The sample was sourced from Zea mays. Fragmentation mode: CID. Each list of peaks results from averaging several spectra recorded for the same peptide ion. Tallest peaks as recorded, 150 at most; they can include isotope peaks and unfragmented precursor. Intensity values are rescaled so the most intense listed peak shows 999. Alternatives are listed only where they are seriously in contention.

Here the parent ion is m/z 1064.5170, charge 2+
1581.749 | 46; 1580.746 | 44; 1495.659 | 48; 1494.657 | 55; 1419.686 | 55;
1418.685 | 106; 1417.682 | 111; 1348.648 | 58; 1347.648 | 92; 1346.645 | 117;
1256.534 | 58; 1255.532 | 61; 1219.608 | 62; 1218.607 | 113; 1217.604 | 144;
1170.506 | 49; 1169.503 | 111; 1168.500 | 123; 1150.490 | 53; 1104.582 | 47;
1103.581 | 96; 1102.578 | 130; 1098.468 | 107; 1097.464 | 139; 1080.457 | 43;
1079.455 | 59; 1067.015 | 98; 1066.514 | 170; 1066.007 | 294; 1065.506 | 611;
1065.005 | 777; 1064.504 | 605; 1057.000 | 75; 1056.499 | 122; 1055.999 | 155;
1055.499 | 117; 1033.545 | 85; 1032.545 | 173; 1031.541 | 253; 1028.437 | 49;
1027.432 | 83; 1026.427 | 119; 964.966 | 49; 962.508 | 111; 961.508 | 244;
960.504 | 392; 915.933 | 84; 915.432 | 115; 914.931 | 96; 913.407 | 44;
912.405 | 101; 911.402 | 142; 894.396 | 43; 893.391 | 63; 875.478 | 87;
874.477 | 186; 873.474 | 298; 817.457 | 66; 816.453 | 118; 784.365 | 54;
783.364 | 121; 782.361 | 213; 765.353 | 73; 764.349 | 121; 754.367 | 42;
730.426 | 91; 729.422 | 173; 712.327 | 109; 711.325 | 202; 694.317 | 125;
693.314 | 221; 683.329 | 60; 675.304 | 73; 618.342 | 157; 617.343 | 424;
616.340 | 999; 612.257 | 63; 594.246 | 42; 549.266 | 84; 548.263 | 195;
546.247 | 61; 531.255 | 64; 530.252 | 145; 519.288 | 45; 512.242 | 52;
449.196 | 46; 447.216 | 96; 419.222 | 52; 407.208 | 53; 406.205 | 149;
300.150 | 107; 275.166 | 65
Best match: EAVFTYAEDAASGSLPLMQK, 0.99
Theoretical neutral mass: 2127.0194 Da
Matched intensity: 95%
Backbone bonds with an ion: 16 of 19
Residues whose order the peaks leave open: E1-V3, Q19-K20
Peak labels: y5 = 616.340 | precursor^2 13C = 1065.005 | precursor^2 13C2 = 1065.506 | precursor^2 = 1064.504 | y5 13C = 617.343 | y9 = 960.504 | y8 = 873.474 | precursor^2 13C3 = 1066.007 | y10 = 1031.541 | y9 13C = 961.508 | b6-H2O = 693.314 | b7 = 782.361 | b6 = 711.325 | b5 = 548.263 | y8 13C = 874.477 | y10 13C = 1032.545 | y6 = 729.422 | y5 13C2 = 618.342 | precursor-H2O^2 13C = 1055.999 | y3 = 406.205 | b5-H2O = 530.252 | y12 = 1217.604 | b8 = 911.402 | b10 = 1097.464 | y11 = 1102.578 | b6-H2O 13C = 694.317 | b11 = 1168.500 | precursor-H2O^2 13C2 = 1056.499 | b7 13C = 783.364 | b7-H2O = 764.349 | b9 = 1026.427 | y7 = 816.453 | precursor-H2O^2 = 1055.499 | y13 = 1346.645 | y17^2 13C = 915.432 | y12 13C = 1218.607 | y9 13C2 = 962.508 | b11 13C = 1169.503 | y14 = 1417.682 | b6 13C = 712.327 | b10 13C = 1098.468 | b3 = 300.150 | y14 13C = 1418.685 | b8 13C = 912.405 | y11 13C = 1103.581 | b4 = 447.216 | y17^2 = 914.931 | y13 13C = 1347.648 | y6 13C = 730.426 | y8 13C2 = 875.478 | y10 13C2 = 1033.545 | b5 13C = 549.266 | y17^2 13C2 = 915.933 | b9 13C = 1027.432 | precursor-H2O^2 13C3 = 1057.000 | b7-H2O 13C = 765.353 | y7 13C = 817.457 | y2 = 275.166 | b5-H2O 13C = 531.255 | b8-H2O = 893.391 | y12 13C2 = 1219.608 | b12 = 1255.532 | a6 = 683.329 | b10-H2O = 1079.455 | y13 13C2 = 1348.648 | b12 13C = 1256.534 | y14 13C2 = 1419.686 | b15-H2O = 1494.657 | b7 13C2 = 784.365 | y3 13C = 407.208 | b11-H2O = 1150.490 | a4 = 419.222 | b9 13C2 = 1028.437 | b11 13C2 = 1170.506 | b15-H2O 13C = 1495.659 | y11 13C2 = 1104.582 | y15 13C = 1581.749 | y4 = 519.288 | y15 = 1580.746 | b8 13C2 = 913.407 | b10-H2O 13C = 1080.457 | b8-H2O 13C = 894.396 | a7 = 754.367